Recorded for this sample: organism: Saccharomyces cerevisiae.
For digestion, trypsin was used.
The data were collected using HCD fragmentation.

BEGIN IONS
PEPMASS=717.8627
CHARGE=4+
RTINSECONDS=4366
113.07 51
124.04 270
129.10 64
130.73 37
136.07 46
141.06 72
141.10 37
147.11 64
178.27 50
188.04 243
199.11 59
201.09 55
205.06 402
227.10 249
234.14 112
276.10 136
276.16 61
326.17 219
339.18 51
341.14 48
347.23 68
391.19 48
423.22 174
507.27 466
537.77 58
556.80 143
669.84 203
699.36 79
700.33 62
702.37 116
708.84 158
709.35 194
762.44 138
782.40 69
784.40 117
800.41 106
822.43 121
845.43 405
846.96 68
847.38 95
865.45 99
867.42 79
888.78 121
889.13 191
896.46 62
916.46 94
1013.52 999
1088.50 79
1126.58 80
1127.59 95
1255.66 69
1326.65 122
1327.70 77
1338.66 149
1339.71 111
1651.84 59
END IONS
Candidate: GM[+15.9949]AELNVQESKVEVPEVPAPTKNEEK
Match probability: 0.90
Alternatives: none
Modified residues: oxidation on M2 | Elemental formula: C122H202N32O45S | Calculated monoisotopic mass: 2867.4223 Da | Error: -0.2 ppm | Bonds covered: 10 of 25 | Observed mass: 2867.422 Da
Peak identities: y1 at 147.11, y2 at 276.16, y7 at 845.43, y7 2+ at 423.22, y8 at 916.46, y9 at 1013.52, y9 2+ at 507.27, y10 2+ at 556.80, y12 at 1338.66, y12 2+ at 669.84, y21 3+ at 784.40, y24 3+ at 888.78, b2 at 205.06, b3 at 276.10, y1-H2O at 129.10, b2-CH4SO at 141.06, b4-CH4SO at 341.14, int PT at 199.11, int AE at 201.09, int PE at 227.10, int EVP at 326.17